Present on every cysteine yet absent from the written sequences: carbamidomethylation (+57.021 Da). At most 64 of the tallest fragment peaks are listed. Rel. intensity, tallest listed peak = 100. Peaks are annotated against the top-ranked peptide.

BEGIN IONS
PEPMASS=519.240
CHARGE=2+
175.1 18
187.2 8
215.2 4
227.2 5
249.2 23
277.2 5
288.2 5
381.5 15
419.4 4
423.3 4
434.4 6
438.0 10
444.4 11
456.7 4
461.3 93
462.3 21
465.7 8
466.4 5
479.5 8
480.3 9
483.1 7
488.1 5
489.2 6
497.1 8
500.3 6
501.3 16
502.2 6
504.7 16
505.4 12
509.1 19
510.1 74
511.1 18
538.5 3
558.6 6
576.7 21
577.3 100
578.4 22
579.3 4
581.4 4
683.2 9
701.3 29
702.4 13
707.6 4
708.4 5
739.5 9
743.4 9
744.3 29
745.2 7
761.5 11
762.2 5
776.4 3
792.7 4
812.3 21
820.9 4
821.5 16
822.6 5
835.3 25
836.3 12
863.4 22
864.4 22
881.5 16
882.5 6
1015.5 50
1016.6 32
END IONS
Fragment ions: nothing assigned
Best match: not identified

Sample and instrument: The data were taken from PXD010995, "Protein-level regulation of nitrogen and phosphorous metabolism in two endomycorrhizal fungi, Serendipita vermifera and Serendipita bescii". Sample: Serendipita vermifera MAFF 305830. Fungal material lysed in SDS buffer, proteins TCA-precipitated, denatured, reduced and trypsin-digested; peptides analysed by two-dimensional LC-MS/MS on an LTQ Orbitrap. Experimental condition: method: 2D LC-MS/MS, LTQ Orbitrap. The peptides come from proteins digested with trypsin. Low-resolution MS/MS; allow 0.5 m/z on fragment masses.